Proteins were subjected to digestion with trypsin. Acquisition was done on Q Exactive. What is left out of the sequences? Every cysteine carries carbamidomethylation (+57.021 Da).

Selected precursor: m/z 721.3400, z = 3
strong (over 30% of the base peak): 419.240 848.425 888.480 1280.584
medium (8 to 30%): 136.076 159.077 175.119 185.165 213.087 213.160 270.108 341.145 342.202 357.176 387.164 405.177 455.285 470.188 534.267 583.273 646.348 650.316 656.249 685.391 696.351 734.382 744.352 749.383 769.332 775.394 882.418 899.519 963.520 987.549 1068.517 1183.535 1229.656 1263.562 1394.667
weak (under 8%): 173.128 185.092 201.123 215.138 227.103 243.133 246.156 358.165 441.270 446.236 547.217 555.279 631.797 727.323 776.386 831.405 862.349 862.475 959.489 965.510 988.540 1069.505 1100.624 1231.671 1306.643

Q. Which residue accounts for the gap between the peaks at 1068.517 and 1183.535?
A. Observed 115.018, residue mass 115.027, matched to aspartate (D).

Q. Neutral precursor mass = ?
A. Evaluating 3 × (m/z − 1.00728) gives 2160.998 Da.

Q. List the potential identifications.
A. DAPENEIIPDGYNSLDPFR 0.99

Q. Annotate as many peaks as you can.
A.
mz,ion
175.119,y(1) +R
419.240,y(3) +PF
534.267,y(4) +D
734.382,y(6) +SL
848.425,y(7) +N
1068.517,y(9) +GY
1183.535,y(10) +D
1280.584,y(11) +P
656.249,b(6)
769.332,b(7) +I
882.418,b(8) +I
831.405,y(7)-NH3
1263.562,y(11)-NH3
631.797,y(11)-H2O++
159.077,a(2)
173.128,internal SL-CO
185.092,internal PD-CO
201.123,internal SL
213.087,internal PD
215.138,internal EI-CO
227.103,internal PE
243.133,internal EI
270.108,internal PDG
341.145,internal PEN
357.176,internal NEI
470.188,internal PENE
547.217,internal PDGYN
583.273,internal PENEI
696.351,internal PENEII
136.076,immonium Y
Apparently also in the isolation window: IVELVLESLAEAR, charge 2, m/z 721.42; its peaks: b(2) 213.160, y(2) 246.156, b(3) 342.202, y(4) 446.236, b(4) 455.285, y(6) 646.348, y(7) 775.394, y(8) 888.480, y(9) 987.549, y(10) 1100.624